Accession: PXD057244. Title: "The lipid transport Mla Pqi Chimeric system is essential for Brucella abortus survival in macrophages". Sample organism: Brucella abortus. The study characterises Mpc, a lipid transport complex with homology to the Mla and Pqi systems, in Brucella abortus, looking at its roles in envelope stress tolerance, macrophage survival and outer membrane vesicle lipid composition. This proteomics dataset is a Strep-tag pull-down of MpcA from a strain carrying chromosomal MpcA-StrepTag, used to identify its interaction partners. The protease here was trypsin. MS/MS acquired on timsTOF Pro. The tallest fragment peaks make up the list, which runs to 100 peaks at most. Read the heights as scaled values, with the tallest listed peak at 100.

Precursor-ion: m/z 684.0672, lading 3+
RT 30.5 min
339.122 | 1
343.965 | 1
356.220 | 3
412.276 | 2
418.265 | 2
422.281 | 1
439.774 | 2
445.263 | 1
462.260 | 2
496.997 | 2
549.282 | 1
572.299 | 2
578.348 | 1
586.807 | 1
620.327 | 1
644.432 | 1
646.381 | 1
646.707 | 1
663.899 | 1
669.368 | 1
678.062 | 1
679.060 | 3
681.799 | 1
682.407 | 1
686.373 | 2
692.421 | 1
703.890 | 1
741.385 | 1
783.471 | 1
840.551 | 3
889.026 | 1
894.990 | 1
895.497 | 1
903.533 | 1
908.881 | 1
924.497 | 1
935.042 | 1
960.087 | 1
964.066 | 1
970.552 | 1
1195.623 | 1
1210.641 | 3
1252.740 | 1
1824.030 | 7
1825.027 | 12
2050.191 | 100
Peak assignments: 418.265 = y_4, 644.432 = y_6 +LL, 840.551 = y_8 +PV, 578.348 = y_12 2+, 1252.740 = y_13 +P, 783.471 = y_16 2+ +GKK, 1824.030 = y_18 +EE, 356.220 = b_3 +LIE, 1210.641 = b_12, 703.890 = b_14 2+ +PV, 412.276 = y_8-NH3 2+, 682.407 = y_14-NH3 2+, 678.062 = prec-H2O 3+, 2050.191 = prec, 1825.027 = y_18 13C
Possible identities:
- LIEEGKKPGSGNPVLLGITK (90%)
Chemical formula: C92H160N24O28 | Matched intensity: 77% | Organism: Brucella abortus | Order not fixed by the main ion series: G5-K7, G9-N12, P13-V14, G17-K20